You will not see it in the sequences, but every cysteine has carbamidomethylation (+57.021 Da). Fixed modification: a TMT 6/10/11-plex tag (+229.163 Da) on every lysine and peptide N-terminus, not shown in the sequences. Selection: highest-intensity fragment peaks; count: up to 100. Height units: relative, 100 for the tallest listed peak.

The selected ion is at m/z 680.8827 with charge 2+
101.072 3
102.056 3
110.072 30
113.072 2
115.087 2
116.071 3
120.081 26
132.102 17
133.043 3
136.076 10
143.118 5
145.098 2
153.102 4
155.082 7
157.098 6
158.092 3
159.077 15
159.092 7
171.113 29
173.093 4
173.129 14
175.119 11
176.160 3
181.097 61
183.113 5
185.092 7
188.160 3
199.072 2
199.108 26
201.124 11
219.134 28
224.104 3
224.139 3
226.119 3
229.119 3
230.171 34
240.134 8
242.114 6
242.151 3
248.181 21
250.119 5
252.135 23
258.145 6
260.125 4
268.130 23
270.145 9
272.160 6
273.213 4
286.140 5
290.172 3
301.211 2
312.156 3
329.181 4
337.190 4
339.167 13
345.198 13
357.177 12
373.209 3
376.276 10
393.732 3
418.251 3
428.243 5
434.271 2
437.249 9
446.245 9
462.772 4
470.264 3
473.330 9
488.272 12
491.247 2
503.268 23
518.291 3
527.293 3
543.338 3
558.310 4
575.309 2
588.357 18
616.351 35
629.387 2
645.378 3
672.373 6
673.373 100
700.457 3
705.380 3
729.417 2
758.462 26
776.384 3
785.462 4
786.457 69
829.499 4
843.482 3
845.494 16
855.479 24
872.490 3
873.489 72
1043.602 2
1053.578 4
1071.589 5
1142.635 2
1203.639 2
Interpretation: DTGLGLSPTASL - 0.99
Mods: only the fixed ones
Formula: C56[13C]4H102N13[15N]O21
Calculated monoisotopic mass: 1359.7449 Da
Error: +4.4 ppm
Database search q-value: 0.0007
From protein: Alpha-2-macroglobulin (A2M, Q7SIH1)
Residues: 777-788
Taxon: Bos taurus
Order taken from the database: P8-T9
Assigned peaks:
  673.373 b5
  873.489 b7
  786.457 b6
  181.097 PT-H2O internal
  616.351 b4
  230.171 whole tag
  171.113 GL internal
  219.134 y2
  758.462 a6
  199.108 PT internal
  855.479 b7-H2O
  503.268 b3
  268.130 SPT-H2O internal
  252.135 PTA-H2O internal
  588.357 a4
  132.102 y1
  845.494 a7
  159.077 TG internal
  345.198 b1
  357.177 SPTA internal
  488.272 y5
  201.124 y2-H2O
  270.145 PTA internal
  446.245 b2
  240.134 GLS-H2O internal
  185.092 SP internal
  155.082 TA-H2O internal
  157.098 SP-CO internal
  672.373 parent-NH3^2
  258.145 GLS internal
  242.114 TAS-H2O internal
  272.160 y3-H2O
  286.140 SPT internal
  1071.589 b9
  143.118 GL-CO internal
  173.093 TA internal
  329.181 TGLG internal
  260.125 TAS internal
  1053.578 b9-H2O
  418.251 a2
  470.264 y5-H2O
  645.378 a5
  373.209 y4-H2O
  290.172 y3
  575.309 y6
  1043.602 a9
  1142.635 b10
  145.098 TA-CO internal

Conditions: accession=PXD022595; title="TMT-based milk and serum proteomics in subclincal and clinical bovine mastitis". Taxonomy: Bos taurus. Conditions of this sample: material: serum. Proteolysis was carried out with trypsin. Acquisition instrument: Q Exactive.